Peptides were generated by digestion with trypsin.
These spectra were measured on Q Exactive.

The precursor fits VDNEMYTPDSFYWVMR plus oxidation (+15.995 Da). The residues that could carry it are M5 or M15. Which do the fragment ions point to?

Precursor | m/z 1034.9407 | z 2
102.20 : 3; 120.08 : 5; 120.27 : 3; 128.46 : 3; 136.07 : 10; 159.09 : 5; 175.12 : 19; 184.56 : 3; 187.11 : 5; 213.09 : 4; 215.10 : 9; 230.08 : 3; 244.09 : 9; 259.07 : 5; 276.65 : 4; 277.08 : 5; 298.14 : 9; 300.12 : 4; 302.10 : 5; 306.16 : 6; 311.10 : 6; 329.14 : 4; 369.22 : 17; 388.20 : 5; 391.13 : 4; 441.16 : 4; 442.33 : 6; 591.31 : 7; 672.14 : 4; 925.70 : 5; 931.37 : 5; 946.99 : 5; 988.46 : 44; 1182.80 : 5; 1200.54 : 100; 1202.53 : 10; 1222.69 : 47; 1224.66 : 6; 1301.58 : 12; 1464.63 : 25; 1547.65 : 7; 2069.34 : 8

Answer: M5 (VDNEM(+15.99)YTPDSFYWVMR). M5, not M15, is consistent with y7 at 988.46, y9 at 1200.54 and y11 at 1464.63.

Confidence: 0.99
Interpreted peaks:
120.08 imm(F)
136.07 imm(Y)
159.09 imm(W)
175.12 y1
187.11 a2
213.09 internal PD
215.10 b2
230.08 internal DN
244.09 internal NE
259.07 internal EM(+15.99)-H2O
277.08 internal EM(+15.99)
300.12 internal PDS
306.16 y2
311.10 internal M(+15.99)Y
329.14 b3
388.20 y3-NH3
391.13 internal NEM(+15.99)
441.16 b4-NH3
591.31 y4
988.46 y7
1200.54 y9
1301.58 y10
1464.63 y11